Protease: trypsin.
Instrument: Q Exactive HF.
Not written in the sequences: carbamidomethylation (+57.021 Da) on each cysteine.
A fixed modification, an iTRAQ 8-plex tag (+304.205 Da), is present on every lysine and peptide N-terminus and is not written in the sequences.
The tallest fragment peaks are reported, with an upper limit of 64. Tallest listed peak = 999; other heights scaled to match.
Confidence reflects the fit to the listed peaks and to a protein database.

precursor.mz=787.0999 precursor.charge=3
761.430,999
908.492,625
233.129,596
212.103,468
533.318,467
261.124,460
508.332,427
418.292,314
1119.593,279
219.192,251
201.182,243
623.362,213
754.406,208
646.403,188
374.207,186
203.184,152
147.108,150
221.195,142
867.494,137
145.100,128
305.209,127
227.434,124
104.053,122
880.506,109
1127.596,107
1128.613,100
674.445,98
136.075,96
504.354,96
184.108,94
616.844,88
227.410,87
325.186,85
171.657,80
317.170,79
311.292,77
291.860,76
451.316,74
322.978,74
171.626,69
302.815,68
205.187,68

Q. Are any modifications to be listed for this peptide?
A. No, nothing to report.

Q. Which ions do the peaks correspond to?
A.
- 451.316: y1 +K
- 508.332: y2 +G
- 623.362: y3 +D
- 754.406: y4 +M
- 867.494: y5 +L
- 1127.596: y7 +PY
- 418.292: b1 +L
- 533.318: b2 +D
- 646.403: b3 +L
- 761.430: b4 +D
- 908.492: b5 +F
- 1119.593: b7 +PN
- 880.506: a5
- 184.108: PN-CO internal
- 212.103: PN internal
- 233.129: PY-CO internal
- 261.124: PY internal
- 325.186: PNL internal
- 374.207: LPY internal
- 104.053: imm. M
- 136.075: imm. Y
- 305.209: intact tag

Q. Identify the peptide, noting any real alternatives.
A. LDLDFPNLPYLMDGK [99%]